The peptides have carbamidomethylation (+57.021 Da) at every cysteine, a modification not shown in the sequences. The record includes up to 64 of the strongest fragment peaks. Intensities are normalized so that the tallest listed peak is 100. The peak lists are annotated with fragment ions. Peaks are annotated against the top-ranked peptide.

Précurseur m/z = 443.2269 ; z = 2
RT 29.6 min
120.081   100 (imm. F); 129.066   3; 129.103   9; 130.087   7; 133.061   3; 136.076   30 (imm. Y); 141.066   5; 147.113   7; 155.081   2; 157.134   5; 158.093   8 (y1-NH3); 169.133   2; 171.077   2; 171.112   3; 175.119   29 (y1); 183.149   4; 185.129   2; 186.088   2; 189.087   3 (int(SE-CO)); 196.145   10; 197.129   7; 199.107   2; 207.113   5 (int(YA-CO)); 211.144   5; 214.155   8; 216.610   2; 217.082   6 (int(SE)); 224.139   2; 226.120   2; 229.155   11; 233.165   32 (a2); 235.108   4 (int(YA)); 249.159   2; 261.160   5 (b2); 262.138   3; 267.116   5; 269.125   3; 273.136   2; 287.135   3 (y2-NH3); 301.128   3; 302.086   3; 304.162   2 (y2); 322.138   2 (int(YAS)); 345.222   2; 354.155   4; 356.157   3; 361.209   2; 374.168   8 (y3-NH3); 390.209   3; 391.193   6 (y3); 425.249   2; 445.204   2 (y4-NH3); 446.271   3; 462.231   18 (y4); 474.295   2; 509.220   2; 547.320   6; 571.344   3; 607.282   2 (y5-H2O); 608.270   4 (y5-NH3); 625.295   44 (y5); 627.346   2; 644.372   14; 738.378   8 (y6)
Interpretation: FLYASER (99%)
Mods: none
Precursor error: +0.0 ppm
Share of listed intensity explained: 65%
Bonds covered: 6 of 6
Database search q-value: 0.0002
Protein match: 6-phosphogluconolactonase (pgl, B4ESU1)
Location: 240-246
Taxon: Proteus mirabilis
Precursor neutral mass: 884.439 Da
Residues the ladder does not order: none

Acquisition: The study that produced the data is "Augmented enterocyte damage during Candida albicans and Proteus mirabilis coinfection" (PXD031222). Organisms in this study: Candida albicans and Proteus mirabilis HI4320. Experimental condition: strain: HI4320; medium: KBM cell culture medium; treatment: none (unconditioned medium); time: 5 h. The digest was prepared with trypsin. The measurements were made on Q Exactive HF.